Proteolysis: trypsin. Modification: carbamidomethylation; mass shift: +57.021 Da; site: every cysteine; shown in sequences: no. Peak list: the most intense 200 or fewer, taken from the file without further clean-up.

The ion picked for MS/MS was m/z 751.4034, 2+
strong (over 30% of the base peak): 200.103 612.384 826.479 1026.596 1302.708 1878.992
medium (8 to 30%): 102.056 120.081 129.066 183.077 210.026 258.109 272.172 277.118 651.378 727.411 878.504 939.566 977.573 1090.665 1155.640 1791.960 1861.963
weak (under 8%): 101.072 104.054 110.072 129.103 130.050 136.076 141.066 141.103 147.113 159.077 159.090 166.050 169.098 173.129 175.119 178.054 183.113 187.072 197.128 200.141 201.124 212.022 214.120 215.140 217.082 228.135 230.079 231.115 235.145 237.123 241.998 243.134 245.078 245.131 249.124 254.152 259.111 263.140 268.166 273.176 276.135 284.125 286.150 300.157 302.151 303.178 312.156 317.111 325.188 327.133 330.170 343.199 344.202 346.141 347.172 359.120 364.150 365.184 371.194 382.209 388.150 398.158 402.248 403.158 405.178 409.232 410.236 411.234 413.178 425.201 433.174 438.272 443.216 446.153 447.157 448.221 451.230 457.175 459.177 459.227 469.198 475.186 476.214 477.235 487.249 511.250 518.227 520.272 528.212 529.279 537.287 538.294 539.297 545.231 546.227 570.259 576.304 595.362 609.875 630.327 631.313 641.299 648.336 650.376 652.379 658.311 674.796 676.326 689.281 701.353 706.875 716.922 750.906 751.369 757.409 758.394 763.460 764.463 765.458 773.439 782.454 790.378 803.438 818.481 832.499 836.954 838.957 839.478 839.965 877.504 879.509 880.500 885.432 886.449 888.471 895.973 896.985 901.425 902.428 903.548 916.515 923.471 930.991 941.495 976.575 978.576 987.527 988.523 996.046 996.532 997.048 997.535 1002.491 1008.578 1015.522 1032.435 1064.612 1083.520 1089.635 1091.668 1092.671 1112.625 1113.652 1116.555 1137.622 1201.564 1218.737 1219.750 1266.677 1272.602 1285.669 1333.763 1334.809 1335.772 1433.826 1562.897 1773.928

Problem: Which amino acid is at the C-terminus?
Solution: R, arginine.

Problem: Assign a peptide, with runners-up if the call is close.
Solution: AQFESLVDPLVQR (99%)

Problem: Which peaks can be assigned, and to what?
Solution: immonium Q at 101.072; immonium E at 102.056; immonium F at 120.081; int SL-CO at 173.129; y1 at 175.119; b2-NH3 at 183.077; int SL-H2O at 183.113; b2 at 200.103; int VQ-CO at 200.141; int SL at 201.124; int ES at 217.082; int VQ at 228.135; int FE-CO at 249.124; int QF at 276.135; int FE at 277.118; y2-NH3 at 286.150; y2 at 303.178; int VDP at 312.156; int FES-H2O at 346.141; b3 at 347.172; int FES at 364.150; y3 at 402.248; int QFE at 405.178; int PLVQ at 438.272; a4 at 448.221; b4 at 476.214; int FESL at 477.235; b5-H2O at 545.231; y5-NH3 at 595.362; y5 at 612.384; a6 at 648.336; b6 at 676.326; y12-H2O 2+ at 706.875; y6 at 727.411; y7 at 826.479; y8 at 939.566; y9-H2O at 1008.578; y9 at 1026.596; y10-H2O at 1137.622; y10 at 1155.640; y11 at 1302.708

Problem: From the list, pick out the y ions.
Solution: y1, y2, y3, y5, y6, y7, y8, y9, y10 and y11.

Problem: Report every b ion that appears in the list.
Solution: b2, b3, b4 and b6.

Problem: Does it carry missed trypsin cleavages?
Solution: None were missed.